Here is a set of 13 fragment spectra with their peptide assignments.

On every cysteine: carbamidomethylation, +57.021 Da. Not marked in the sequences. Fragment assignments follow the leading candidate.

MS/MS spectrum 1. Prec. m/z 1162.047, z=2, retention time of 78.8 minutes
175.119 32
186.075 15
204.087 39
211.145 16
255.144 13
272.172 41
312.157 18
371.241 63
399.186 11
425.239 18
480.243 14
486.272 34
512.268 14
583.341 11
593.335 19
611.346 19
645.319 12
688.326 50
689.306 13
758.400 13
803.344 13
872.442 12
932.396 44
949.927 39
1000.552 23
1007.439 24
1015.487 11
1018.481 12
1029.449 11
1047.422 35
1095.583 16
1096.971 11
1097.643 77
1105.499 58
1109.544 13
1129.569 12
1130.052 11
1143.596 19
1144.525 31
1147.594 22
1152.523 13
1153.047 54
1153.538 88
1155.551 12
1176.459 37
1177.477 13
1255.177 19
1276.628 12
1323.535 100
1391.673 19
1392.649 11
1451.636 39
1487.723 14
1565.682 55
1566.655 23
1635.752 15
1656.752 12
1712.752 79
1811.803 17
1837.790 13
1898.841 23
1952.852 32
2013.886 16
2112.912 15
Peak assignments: 175.12 (y1 +R), 272.17 (y2 +P), 371.24 (y3 +V), 486.27 (y4 +D), 688.33 (y6 +SD), 803.34 (y7 +D), 932.40 (y8 +E), 1047.42 (y9 +D), 1176.46 (y10 +E), 1323.54 (y11 +F), 1451.64 (y12 +K), 1565.68 (y13 +N), 1712.75 (y14 +F), 1811.80 (y15 +V), 1898.84 (y16 +S), 949.93 (y16++), 2013.89 (y17 +D), 1007.44 (y17++), 2112.91 (y18 +V), 1105.50 (y19++ +P), 211.15 (b2 +LP), 425.24 (b4 +VD), 512.27 (b5 +S), 611.35 (b6 +V), 758.40 (b7 +F), 872.44 (b8 +N), 1000.55 (b9 +K), 1147.59 (b10 +F), 1391.67 (b12 +ED), 1635.75 (b14 +ED), 1837.79 (b16 +SD), 1952.85 (b17 +D), 255.14 (y2-NH3), 1096.97 (y19-NH3++), 593.34 (b6-H2O), 583.34 (a6), 1153.05 (precursor-H2O++), 1153.54 (precursor-NH3++), 312.16 (internal PVD), 399.19 (internal PVDS)
Likeliest peptide: LPVDSVFNKFEDEDSDDVPR
How sure: 99%
PTMs: none; Elemental formula: C101H151N25O38; Share of listed intensity explained: 74%; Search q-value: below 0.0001; Protein match: RNA-binding protein 25 (RBM25, P49756); Location: 689-708; Taxon: Homo sapiens; Measured neutral mass: 2322.079 Da; Stretches of unproven order: S15-D16

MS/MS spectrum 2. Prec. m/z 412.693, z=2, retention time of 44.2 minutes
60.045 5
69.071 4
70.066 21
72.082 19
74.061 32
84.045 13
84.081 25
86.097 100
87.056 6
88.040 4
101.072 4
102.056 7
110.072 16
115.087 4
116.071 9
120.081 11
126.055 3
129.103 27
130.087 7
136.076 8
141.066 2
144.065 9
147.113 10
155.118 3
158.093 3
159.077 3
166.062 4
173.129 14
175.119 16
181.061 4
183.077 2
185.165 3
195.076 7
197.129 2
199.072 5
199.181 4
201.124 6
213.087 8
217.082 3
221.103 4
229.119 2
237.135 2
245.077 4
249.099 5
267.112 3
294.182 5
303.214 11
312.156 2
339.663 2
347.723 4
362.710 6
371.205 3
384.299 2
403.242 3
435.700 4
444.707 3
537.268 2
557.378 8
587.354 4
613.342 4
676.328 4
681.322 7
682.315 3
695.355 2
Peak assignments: 147.11 (y1 +K), 294.18 (y2 +F), 537.27 (y4 +NE), 681.32 (y6 +GS), 144.07 (b1 +(ac)-T), 129.10 (y1-H2O), 130.09 (y1-NH3), 183.08 (b2-H2O), 116.07 (a1), 60.05 (imm S), 74.06 (imm T), 84.05 (imm E-H2O), 84.08 (imm K-NH3), 87.06 (imm N), 102.06 (imm E), 120.08 (imm F)
Likeliest peptide: (ac)-TGSNEFK
How sure: 90%
PTMs: acetylation on the N-terminus; Elemental formula: C35H53N9O14; Share of listed intensity explained: 34%; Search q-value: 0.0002; Protein match: Mitotic checkpoint protein BUB3 (BUB3, O43684); Location: 2-8; Taxon: Homo sapiens; Measured neutral mass: 823.371 Da; Stretches of unproven order: G2-S3, N4-E5

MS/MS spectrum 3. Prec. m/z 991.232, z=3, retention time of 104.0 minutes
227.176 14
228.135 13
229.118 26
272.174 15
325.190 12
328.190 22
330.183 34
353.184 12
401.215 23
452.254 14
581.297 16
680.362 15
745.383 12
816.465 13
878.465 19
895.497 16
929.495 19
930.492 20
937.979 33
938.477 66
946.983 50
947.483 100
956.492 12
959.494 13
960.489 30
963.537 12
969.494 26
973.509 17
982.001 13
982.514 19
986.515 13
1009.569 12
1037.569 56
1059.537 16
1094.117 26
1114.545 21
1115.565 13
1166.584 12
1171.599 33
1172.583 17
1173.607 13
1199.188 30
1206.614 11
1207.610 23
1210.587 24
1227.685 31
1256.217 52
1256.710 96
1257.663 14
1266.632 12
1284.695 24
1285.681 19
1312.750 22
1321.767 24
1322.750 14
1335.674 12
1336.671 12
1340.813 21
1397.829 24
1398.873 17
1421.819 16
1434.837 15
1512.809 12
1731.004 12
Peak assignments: 895.50 (y7), 1321.77 (y11), 1434.84 (y12 +L), 1037.57 (y19++), 1094.12 (y20++ +L), 1199.19 (y22++ +PI), 1227.69 (y23++ +G), 1256.22 (y24++ +G), 1312.75 (y25++ +L), 878.47 (y7-NH3), 330.18 (b3-H2O), 228.14 (internal LGG), 325.19 (internal LGGP), 1256.71 (y24++ M+1)
Likeliest peptide: FSILGGPILGTSVASHLAELLHEELVLR
How sure: 90%
PTMs: none; Elemental formula: C136H223N35O39; Share of listed intensity explained: 30%; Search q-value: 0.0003; Protein match: TATA box-binding protein-associated factor RNA polymerase I subunit C (TAF1C, Q15572); Location: 174-201; Taxon: Homo sapiens; Measured neutral mass: 2970.674 Da; Stretches of unproven order: F1-I3, P7-I8, G10-H16, A18-L21, H22-R28

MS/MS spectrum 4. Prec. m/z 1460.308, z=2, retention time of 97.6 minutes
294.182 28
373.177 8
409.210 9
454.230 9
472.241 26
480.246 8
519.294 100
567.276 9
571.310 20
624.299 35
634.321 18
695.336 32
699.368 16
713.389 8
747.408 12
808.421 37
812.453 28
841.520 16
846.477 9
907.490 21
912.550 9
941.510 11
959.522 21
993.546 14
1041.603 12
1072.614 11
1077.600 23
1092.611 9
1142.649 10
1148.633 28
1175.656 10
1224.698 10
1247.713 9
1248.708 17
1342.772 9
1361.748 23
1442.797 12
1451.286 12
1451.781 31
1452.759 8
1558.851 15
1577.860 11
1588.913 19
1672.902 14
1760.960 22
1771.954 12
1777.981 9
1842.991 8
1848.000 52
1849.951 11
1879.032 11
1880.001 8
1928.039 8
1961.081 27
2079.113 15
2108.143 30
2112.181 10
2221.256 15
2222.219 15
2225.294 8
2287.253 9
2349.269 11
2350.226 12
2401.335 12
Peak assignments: 294.18 (y2 +FK), 409.21 (y3 +D), 480.25 (y4 +A), 567.28 (y5 +S), 624.30 (y6 +G), 695.34 (y7 +A), 808.42 (y8 +L), 907.49 (y9 +V), 1077.60 (y11 +GL), 1148.63 (y12 +A), 1247.71 (y13 +V), 1361.75 (y14 +N), 1588.91 (y16 +KV), 1760.96 (y18 +GD), 1848.00 (y19 +S), 1961.08 (y20 +I), 2108.14 (y21 +F), 2221.26 (y22 +L), 2349.27 (y23 +Q), 1224.70 (y24++ +V), 472.24 (b5), 571.31 (b6 +V), 699.37 (b7 +Q), 812.45 (b8 +L), 959.52 (b9 +F), 1072.61 (b10 +I), 1558.85 (b15), 1672.90 (b16 +N), 1771.95 (b17 +V), 1842.99 (b18 +A), 2112.18 (b21 +GLV), 1442.80 (y15-H2O), 454.23 (b5-H2O), 941.51 (b9-H2O), 1451.29 (precursor-H2O++), 1451.78 (precursor-NH3++)
Likeliest peptide: VAETAVQLFISGDKVNVAGLVLAGSADFK
How sure: 99%
PTMs: none; Elemental formula: C132H215N33O41; Share of listed intensity explained: 64%; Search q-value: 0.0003; Protein match: Eukaryotic peptide chain release factor subunit 1 (ETF1, P62495); Location: 205-233; Taxon: Homo sapiens; Measured neutral mass: 2918.601 Da; Stretches of unproven order: V1-A5, G12-D13, K14-V15, G19-L20, F28-K29

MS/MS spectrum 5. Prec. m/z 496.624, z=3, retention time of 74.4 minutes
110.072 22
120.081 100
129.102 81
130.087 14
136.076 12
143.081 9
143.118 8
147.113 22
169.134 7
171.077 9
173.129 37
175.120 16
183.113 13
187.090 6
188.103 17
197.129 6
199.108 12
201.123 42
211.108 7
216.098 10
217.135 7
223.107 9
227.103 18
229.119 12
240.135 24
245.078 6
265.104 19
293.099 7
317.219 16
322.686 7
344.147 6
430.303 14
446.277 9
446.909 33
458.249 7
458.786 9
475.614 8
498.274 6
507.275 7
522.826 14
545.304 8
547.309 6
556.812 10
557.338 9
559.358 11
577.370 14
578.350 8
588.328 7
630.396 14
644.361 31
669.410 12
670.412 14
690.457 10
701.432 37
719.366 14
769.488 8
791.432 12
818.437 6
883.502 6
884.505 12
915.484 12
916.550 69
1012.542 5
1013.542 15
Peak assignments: 147.11 (y1 +K), 317.22 (y3 +GL), 430.30 (y4 +L), 577.37 (y5 +F), 690.46 (y6 +L), 916.55 (y8 +PE), 522.83 (y9++ +K), 216.10 (b2 +NT), 129.10 (y1-H2O), 130.09 (y1-NH3), 188.10 (a2), 120.08 (imm F)
Likeliest peptide: NTVEKPELFLGLK
How sure: 99%
PTMs: none; Elemental formula: C69H114N16O20; Share of listed intensity explained: 37%; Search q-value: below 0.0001; Protein match: Zinc finger C3H1 domain-containing protein (ZFC3H1, O60293); Location: 1075-1087; Taxon: Homo sapiens; Measured neutral mass: 1486.850 Da; Stretches of unproven order: N1-T2, V3-E4, P6-E7, G11-L12

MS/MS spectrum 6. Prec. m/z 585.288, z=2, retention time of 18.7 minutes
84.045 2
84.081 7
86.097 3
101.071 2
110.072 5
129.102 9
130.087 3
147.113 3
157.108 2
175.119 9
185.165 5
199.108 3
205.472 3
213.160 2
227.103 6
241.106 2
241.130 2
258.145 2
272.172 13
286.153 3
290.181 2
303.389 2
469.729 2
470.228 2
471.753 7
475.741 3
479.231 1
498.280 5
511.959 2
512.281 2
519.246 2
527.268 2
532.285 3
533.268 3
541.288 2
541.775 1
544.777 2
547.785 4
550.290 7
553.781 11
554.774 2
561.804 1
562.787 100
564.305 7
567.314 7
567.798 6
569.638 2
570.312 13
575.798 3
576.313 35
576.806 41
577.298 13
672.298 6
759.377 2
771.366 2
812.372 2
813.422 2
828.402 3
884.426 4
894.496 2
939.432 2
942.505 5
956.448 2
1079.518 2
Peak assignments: 175.12 (y1 +R), 498.28 (y4 +VHS), 884.43 (y8), 286.15 (b2 +RE), 672.30 (b6), 771.37 (b7 +V), 157.11 (y1-H2O), 84.05 (imm E-H2O), 110.07 (imm H)
Likeliest peptide: REPSSDVHSR
How sure: 90%
PTMs: none; Elemental formula: C46H76N18O18; Share of listed intensity explained: 9%; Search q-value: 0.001; Protein match: Nuclear cap-binding protein subunit 3 (NCBP3, Q53F19); Location: 513-522; Taxon: Homo sapiens; Measured neutral mass: 1168.561 Da; Stretches of unproven order: R1-E2, P3-D6, H8-S9

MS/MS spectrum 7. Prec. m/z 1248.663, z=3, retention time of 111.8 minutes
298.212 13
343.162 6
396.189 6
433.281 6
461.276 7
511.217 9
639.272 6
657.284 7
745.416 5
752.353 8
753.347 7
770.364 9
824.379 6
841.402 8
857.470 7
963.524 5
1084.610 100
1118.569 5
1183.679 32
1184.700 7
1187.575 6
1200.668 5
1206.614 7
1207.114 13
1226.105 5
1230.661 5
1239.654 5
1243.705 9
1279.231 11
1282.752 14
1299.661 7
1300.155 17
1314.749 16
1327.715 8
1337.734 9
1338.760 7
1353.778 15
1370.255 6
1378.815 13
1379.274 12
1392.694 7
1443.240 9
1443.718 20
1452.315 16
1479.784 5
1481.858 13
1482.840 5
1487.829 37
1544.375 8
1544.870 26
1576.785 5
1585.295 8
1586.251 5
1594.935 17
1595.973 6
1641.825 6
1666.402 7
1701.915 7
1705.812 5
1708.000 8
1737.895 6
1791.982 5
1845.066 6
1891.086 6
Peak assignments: 1084.61 (y10), 1183.68 (y11 +V), 1282.75 (y12 +V), 1353.78 (y13 +A), 1481.86 (y14 +Q), 1594.94 (y15 +L), 1708.00 (y16 +I), 1845.07 (y17 +H), 1243.71 (y24++), 1279.23 (y25++ +A), 1314.75 (y26++ +A), 1452.32 (y28++ +FQ), 1487.83 (y29++ +A), 1544.38 (y30++ +I), 343.16 (b3 +ENV), 657.28 (b6 +ADQ), 770.36 (b7 +I), 841.40 (b8 +A), 1187.58 (b11 +FQA), 1370.26 (y27-NH3++), 396.19 (b4-H2O), 511.22 (b5-H2O), 639.27 (b6-H2O), 752.35 (b7-H2O), 753.35 (b7-NH3), 824.38 (b8-NH3), 1544.87 (y30++ M+1)
Likeliest peptide: ENVADQIAFQAAGGLTALEHILQAVVPATNVNTVLR
How sure: 90%
PTMs: none; Elemental formula: C165H271N47O52; Share of listed intensity explained: 59%; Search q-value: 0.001; Protein match: S phase cyclin A-associated protein in the endoplasmic reticulum (SCAPER, Q9BY12); Location: 946-981; Taxon: Homo sapiens; Measured neutral mass: 3742.967 Da; Stretches of unproven order: E1-V3, A4-Q6, F9-Q10, G13-E19, P27-R36

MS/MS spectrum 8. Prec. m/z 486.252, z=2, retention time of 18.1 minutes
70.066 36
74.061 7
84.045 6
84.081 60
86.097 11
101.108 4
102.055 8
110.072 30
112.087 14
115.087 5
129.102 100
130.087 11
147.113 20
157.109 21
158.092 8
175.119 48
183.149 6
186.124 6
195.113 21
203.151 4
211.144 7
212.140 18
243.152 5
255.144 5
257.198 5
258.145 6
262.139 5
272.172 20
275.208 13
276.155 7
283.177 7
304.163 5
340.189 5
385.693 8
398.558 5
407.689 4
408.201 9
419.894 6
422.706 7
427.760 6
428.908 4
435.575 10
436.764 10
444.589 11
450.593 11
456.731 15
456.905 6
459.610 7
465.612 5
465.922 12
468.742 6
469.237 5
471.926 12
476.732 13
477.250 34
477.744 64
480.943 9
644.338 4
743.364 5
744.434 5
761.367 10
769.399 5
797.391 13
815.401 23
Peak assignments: 175.12 (y1 +R), 304.16 (y2 +E), 815.40 (y9), 408.20 (y9++), 797.39 (b9), 157.11 (y1-H2O), 158.09 (y1-NH3), 769.40 (a9), 477.25 (precursor-H2O++), 477.74 (precursor-NH3++), 70.07 (imm P), 84.05 (imm E-H2O), 102.06 (imm E), 112.09 (imm R-NH3)
Likeliest peptide: RPGAAASGER
How sure: 90%
PTMs: none; Elemental formula: C38H66N16O14; Share of listed intensity explained: 34%; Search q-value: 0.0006; Protein match: Breakpoint cluster region protein (BCR, P11274); Location: 133-142; Taxon: Homo sapiens; Measured neutral mass: 970.489 Da; Stretches of unproven order: P2-G8

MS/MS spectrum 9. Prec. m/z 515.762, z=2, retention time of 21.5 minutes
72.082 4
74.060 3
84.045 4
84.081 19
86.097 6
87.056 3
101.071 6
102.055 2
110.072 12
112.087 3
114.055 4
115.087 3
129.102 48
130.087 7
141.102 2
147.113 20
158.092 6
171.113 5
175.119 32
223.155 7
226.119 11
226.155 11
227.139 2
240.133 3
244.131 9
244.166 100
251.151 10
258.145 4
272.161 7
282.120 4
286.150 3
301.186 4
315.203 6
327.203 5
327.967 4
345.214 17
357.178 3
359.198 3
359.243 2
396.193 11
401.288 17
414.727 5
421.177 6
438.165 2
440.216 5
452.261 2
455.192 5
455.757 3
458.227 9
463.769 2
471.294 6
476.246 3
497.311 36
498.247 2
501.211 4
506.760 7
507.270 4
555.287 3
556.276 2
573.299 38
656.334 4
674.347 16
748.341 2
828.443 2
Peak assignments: 147.11 (y1 +K), 476.25 (y5), 573.30 (y6 +P), 674.35 (y7 +T), 114.06 (b1 +(ac)-A), 357.18 (b3 +DK), 458.23 (b4 +T), 129.10 (y1-H2O), 130.09 (y1-NH3), 258.15 (y2-NH3), 556.28 (y6-NH3), 656.33 (y7-H2O), 440.22 (b4-H2O), 506.76 (precursor-H2O++), 327.20 (internal KTP), 74.06 (imm T), 84.05 (imm Q-NH3), 84.08 (imm K-NH3), 101.07 (imm Q)
Likeliest peptide: (ac)-ADKTPGGSQK
How sure: 99%
PTMs: acetylation on the N-terminus; Elemental formula: C42H71N13O17; Share of listed intensity explained: 34%; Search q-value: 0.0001; Protein match: U2 snRNP-associated SURP motif-containing protein (U2SURP, O15042); Location: 2-11; Taxon: Homo sapiens; Measured neutral mass: 1029.509 Da; Stretches of unproven order: D2-K3, G6-Q9

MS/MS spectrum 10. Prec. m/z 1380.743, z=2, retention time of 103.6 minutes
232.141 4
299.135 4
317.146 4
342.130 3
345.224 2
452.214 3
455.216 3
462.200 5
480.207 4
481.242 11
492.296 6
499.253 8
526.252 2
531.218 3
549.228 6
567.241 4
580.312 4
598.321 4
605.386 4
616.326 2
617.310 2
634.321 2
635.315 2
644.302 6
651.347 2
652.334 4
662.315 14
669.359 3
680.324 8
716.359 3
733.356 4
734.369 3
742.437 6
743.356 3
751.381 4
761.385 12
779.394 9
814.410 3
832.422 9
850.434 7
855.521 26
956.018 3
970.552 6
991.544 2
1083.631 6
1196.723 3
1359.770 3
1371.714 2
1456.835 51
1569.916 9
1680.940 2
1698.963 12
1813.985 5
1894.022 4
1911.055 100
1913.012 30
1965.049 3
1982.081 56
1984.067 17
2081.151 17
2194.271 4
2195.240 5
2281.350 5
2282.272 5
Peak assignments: 232.14 (y2 +GR), 345.22 (y3 +L), 492.30 (y4 +F), 605.39 (y5 +L), 742.44 (y6 +H), 855.52 (y7 +L), 970.55 (y8 +D), 1083.63 (y9 +L), 1196.72 (y10 +L), 1359.77 (y11 +Y), 1456.84 (y12 +P), 1569.92 (y13 +I), 1698.96 (y14 +E), 1813.99 (y15 +D), 1911.06 (y16 +P), 956.02 (y16++), 1982.08 (y17 +A), 991.54 (y17++), 2081.15 (y18 +V), 317.15 (b4), 480.21 (b5 +Y), 567.24 (b6 +S), 680.32 (b7 +L), 779.39 (b8 +V), 850.43 (b9 +A), 1680.94 (y14-H2O), 1894.02 (y16-NH3), 1965.05 (y17-NH3), 299.14 (b4-H2O), 462.20 (b5-H2O), 549.23 (b6-H2O), 662.32 (b7-H2O), 761.39 (b8-H2O), 832.42 (b9-H2O), 452.21 (a5), 652.33 (a7), 1371.71 (precursor-H2O++), 342.13 (internal PDE), 455.22 (internal PDEI)
Likeliest peptide: SGTAYSLVAPDEIPYLLDLHLFLGR
How sure: 99%
PTMs: none; Elemental formula: C129H198N30O37; Share of listed intensity explained: 75%; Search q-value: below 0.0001; Protein match: ATP-dependent RNA helicase DDX54 (DDX54, Q8TDD1); Location: 435-459; Taxon: Homo sapiens; Measured neutral mass: 2759.471 Da; Stretches of unproven order: S1-A4, G24-R25

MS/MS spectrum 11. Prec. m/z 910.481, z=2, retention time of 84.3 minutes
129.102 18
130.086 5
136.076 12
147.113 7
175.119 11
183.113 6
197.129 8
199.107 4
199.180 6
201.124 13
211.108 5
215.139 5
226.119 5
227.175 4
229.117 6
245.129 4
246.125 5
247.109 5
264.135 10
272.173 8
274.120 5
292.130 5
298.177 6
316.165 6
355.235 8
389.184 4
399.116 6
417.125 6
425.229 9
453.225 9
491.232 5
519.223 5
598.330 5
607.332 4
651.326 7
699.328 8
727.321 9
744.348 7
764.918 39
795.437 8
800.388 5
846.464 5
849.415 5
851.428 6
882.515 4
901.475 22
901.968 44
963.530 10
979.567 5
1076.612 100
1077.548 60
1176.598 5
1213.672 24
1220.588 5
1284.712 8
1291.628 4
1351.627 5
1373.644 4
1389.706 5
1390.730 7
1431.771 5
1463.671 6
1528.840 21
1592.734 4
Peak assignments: 175.12 (y1 +R), 795.44 (y7), 979.57 (y9 +AI), 1076.61 (y10 +P), 1213.67 (y11 +H), 607.33 (y11++), 1284.71 (y12 +A), 1431.77 (y13 +F), 1528.84 (y14 +P), 764.92 (y14++), 292.13 (b2 +QY), 389.18 (b3 +P), 744.35 (b6 +FAH), 598.33 (y11-H2O++), 274.12 (b2-H2O), 519.22 (b4-NH3), 727.32 (b6-NH3), 264.14 (a2), 901.48 (precursor-H2O++), 901.97 (precursor-NH3++), 183.11 (internal SL-H2O), 199.18 (internal LL-CO), 201.12 (internal SL), 227.18 (internal LL), 245.13 (internal PF), 316.17 (internal PFA), 453.23 (internal PFAH), 136.08 (imm Y)
Likeliest peptide: QYPFAHPAIYSLLSGR
How sure: 99%
PTMs: none; Elemental formula: C86H126N22O22; Share of listed intensity explained: 59%; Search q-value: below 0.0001; Protein match: Guanine nucleotide exchange protein SMCR8 (SMCR8, Q8TEV9); Location: 716-731; Taxon: Homo sapiens; Measured neutral mass: 1818.947 Da; Stretches of unproven order: Q1-Y2, A8-I9, Y10-G15

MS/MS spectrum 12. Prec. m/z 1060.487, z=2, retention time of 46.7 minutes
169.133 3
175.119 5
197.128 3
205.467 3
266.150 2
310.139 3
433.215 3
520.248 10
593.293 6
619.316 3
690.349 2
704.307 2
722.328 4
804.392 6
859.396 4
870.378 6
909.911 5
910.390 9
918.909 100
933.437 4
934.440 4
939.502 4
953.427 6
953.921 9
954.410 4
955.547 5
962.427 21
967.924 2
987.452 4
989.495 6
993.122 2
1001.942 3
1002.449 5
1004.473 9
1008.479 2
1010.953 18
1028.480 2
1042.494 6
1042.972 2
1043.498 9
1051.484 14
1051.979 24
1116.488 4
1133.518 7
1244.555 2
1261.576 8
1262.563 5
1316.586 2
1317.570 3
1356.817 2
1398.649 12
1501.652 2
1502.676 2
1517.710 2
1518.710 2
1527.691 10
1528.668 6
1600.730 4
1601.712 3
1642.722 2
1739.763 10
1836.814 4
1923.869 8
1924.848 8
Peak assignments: 175.12 (y1 +R), 433.22 (y4 +SGN), 520.25 (y5 +S), 619.32 (y6 +V), 690.35 (y7 +A), 804.39 (y8 +N), 933.44 (y9 +E), 1004.47 (y10 +A), 1133.52 (y11 +E), 1261.58 (y12 +Q), 1398.65 (y13 +H), 1527.69 (y14 +E), 1642.72 (y15 +D), 1739.76 (y16 +P), 870.38 (y16++), 1836.81 (y17 +P), 918.91 (y17++), 1923.87 (y18 +S), 962.43 (y18++), 1010.95 (y19++ +P), 197.13 (b2 +VP), 593.29 (b6), 722.33 (b7 +E), 859.40 (b8 +H), 987.45 (b9 +Q), 1116.49 (b10 +E), 1316.59 (b12 +AE), 1501.65 (b14 +NA), 1600.73 (b15 +V), 1244.56 (y12-NH3), 909.91 (y17-H2O++), 910.39 (y17-NH3++), 953.43 (y18-H2O++), 953.92 (y18-NH3++), 1001.94 (y19-H2O++), 1002.45 (y19-NH3++), 266.15 (b3-H2O), 169.13 (a2), 1051.48 (precursor-H2O++), 1051.98 (precursor-NH3++), 310.14 (internal PPD), 934.44 (y9 M+1)
Likeliest peptide: VPSPPDEHQEAENAVSSGNR
How sure: 99%
PTMs: none; Elemental formula: C86H134N28O35; Share of listed intensity explained: 81%; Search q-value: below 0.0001; Protein match: Nucleolar and spindle-associated protein 1 (NUSAP1, Q9BXS6); Location: 133-152; Taxon: Homo sapiens; Measured neutral mass: 2118.959 Da; Stretches of unproven order: S17-N19

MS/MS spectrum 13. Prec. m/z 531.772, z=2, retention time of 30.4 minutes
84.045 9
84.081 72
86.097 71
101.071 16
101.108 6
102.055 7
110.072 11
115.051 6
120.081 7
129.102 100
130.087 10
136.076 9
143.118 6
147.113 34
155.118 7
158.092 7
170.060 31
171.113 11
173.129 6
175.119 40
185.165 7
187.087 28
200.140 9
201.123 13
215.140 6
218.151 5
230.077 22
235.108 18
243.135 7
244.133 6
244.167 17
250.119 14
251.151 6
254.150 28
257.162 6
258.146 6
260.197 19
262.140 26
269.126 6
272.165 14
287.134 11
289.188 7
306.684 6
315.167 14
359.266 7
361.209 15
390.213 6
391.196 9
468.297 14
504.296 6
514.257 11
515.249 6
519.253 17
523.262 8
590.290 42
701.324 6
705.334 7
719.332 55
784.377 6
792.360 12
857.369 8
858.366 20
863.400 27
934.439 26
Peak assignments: 175.12 (y1 +R), 390.21 (y3 +SQ), 519.25 (y4 +E), 705.33 (y5 +W), 792.36 (y6 +S), 863.40 (y7 +A), 934.44 (y8 +A), 200.14 (b2 +KA), 158.09 (y1-NH3), 254.15 (b3-NH3), 101.11 (a1), 523.26 (precursor-NH3++), 84.05 (imm E-H2O), 84.08 (imm K-NH3), 101.07 (imm Q), 102.06 (imm E)
Likeliest peptide: KAASWESQR
How sure: 99%
PTMs: none; Elemental formula: C45H71N15O15; Share of listed intensity explained: 28%; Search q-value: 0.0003; Protein match: Transcription termination factor 1 (TTF1, Q15361); Location: 174-182; Taxon: Homo sapiens; Measured neutral mass: 1061.529 Da; Stretches of unproven order: S7-Q8

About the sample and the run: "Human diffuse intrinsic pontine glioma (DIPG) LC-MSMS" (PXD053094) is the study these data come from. Material from Homo sapiens was analysed. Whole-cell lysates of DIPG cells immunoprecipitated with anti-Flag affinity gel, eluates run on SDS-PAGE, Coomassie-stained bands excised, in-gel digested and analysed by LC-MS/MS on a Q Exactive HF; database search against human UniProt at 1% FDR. The sample: material: anti-Flag immunoprecipitate from whole-cell lysate; extract: Flag affinity pull-down, SDS-PAGE gel bands. The peptides result from digestion with trypsin. Run on Q Exactive HF, fragmented with HCD.